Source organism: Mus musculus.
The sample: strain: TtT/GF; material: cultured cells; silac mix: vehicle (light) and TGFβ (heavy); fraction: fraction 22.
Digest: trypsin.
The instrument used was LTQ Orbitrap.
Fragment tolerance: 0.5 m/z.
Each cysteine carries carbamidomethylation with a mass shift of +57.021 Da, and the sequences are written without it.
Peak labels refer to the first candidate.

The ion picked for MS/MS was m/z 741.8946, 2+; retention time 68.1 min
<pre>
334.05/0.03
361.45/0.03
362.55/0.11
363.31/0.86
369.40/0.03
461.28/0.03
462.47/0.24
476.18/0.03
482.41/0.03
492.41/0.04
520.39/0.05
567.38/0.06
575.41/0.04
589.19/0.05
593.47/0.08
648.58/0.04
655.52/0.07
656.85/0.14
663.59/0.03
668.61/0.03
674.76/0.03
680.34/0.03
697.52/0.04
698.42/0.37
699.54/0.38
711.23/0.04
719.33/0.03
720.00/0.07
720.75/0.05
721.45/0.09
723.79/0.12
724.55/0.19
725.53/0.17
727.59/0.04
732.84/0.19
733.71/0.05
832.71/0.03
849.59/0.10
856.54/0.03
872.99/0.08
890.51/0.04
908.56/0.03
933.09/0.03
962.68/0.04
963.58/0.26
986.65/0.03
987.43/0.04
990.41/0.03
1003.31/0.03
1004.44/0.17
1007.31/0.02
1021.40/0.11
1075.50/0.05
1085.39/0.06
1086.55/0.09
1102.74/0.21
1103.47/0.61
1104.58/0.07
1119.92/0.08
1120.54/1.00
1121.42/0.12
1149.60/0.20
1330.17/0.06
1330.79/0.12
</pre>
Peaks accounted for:
y3 +PIK[+6.0201]: 363.31
y4 +V: 462.47
y5 +M: 593.47
y6 +Q: 721.45
y6++: 361.45
y7 +Q: 849.59
y8 +N: 963.58
y8++: 482.41
y9 +W: 1149.60
y10++ +Y: 656.85
b3 +LGY: 334.05
b4 +W: 520.39
b7 +NQQ: 890.51
b8 +M: 1021.40
b9 +V: 1120.54
b11 +PI: 1330.79
b8-NH3: 1004.44
b9-H2O: 1102.74
b9-NH3: 1103.47
a4: 492.41
prec-H2O++: 732.84
b9-NH3 isotope: 1104.58
b9 isotope: 1121.42
Proposed sequence: LGYWNQQMVPIK[+6.0201]
Probability: 0.99
Mods: a heavy SILAC label on K12; Mass error: -3.4 ppm; Matched intensity: 63%; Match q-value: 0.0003; Measured neutral mass: 1481.775 Da; Order taken from the database: L1-G2, P10-I11